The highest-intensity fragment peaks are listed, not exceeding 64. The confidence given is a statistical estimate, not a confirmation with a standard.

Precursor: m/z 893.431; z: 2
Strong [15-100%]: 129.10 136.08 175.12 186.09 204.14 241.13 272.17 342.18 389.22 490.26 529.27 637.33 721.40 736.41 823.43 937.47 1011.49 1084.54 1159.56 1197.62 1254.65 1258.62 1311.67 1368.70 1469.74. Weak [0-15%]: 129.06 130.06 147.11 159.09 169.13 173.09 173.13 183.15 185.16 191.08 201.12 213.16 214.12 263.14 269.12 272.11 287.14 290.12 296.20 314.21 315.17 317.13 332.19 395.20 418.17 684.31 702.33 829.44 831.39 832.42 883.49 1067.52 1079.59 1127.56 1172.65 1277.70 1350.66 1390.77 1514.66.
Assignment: GAGMTGGGLFNSVFTGQGK (confidence 99%)
Calculated monoisotopic mass: 1784.8516 Da
Backbone bonds with an ion: 17 of 18
Protein match: AIM24 family protein (SRIMR7_08645, A0ABY3YVZ0)
Species: Streptomyces rimosus
Neutral mass: 1784.847 Da
Order not fixed by the main ion series: G1-A2
Labelled peaks:
- 147.11: y1+ +K
- 204.14: y2+ +G
- 332.19: y3+ +Q
- 389.22: y4+ +G
- 490.26: y5+ +T
- 637.33: y6+ +F
- 736.41: y7+ +V
- 823.43: y8+ +S
- 937.47: y9+ +N
- 1084.54: y10+ +F
- 1197.62: y11+ +L
- 1254.65: y12+ +G
- 1311.67: y13+ +G
- 1368.70: y14+ +G
- 1469.74: y15+ +T
- 129.06: b2+ +GA
- 186.09: b3+ +G
- 317.13: b4+ +M
- 418.17: b5+ +T
- 702.33: b9+
- 129.10: y1-H2O+
- 315.17: y3-NH3+
- 1067.52: y10-NH3+
- 1350.66: y14-H2O+
- 684.31: b9-H2O+
- 831.39: b10-H2O+
- 269.12: internal-TGQ-H2O
- 287.14: internal-TGQ
- 290.12: internal-GMT

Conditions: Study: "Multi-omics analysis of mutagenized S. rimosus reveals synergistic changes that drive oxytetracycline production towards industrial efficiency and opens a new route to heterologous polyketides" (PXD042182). The sample comes from Streptomyces rimosus subsp. rimosus. Cleaved with trypsin. For these measurements the instrument was Q Exactive HF. Note that fragments of known charge are reported as if singly charged.